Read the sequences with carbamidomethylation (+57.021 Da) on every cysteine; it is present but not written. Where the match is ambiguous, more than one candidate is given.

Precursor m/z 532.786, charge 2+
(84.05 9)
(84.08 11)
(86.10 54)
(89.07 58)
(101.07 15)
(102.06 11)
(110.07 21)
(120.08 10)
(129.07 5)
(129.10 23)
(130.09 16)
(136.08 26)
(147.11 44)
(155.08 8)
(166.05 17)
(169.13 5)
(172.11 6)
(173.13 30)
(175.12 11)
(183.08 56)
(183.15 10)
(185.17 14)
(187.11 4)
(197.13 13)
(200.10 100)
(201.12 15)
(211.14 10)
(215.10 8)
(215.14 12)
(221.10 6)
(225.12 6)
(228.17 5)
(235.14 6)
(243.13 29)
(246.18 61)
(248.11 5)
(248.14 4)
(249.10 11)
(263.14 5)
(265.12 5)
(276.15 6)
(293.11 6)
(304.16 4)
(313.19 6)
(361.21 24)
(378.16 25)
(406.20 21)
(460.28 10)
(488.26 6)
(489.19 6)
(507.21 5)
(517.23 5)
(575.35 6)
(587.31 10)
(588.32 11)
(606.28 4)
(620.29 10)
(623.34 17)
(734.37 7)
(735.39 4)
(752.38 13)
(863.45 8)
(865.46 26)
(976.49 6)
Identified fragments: 147.11 (y1) | 246.18 (y2) | 361.21 (y3) | 460.28 (y4) | 623.34 (y5) | 752.38 (y6) | 865.46 (y7) | 200.10 (b2) | 313.19 (b3) | 129.10 (y1-H2O) | 130.09 (y1-NH3) | 228.17 (y2-H2O) | 734.37 (y6-H2O) | 976.49 (y8-NH3) | 488.26 (y8-H2O^2) | 183.08 (b2-NH3) | 172.11 (a2) | 187.11 (VD-CO internal) | 215.10 (VD internal) | 215.14 (LE-CO internal) | 225.12 (LE-H2O internal) | 235.14 (YV-CO internal) | 243.13 (LE internal) | 263.14 (YV internal) | 265.12 (EY-CO internal) | 293.11 (EY internal) | 378.16 (YVD internal) | 406.20 (LEY internal) | 507.21 (EYVD internal) | 84.05 (imm. E-H2O) | 84.08 (imm. K-NH3) | 86.10 (imm. L/I) | 101.07 (imm. Q) | 102.06 (imm. E) | 136.08 (imm. Y)
Shortlist:
1) AQLEYVDVK (99%)
Monoisotopic mass: 1063.5550 Da; Intensity explained: 68%; Bond coverage: 7 of 8; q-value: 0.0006; Observed mass: 1063.557 Da; Order not fixed by the main ion series: A1-Q2

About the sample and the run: Species listed for the study: Caenorhabditis elegans and Homo sapiens. For digestion, trypsin was used. MS2 spectra: HCD, acquired on Q Exactive HF.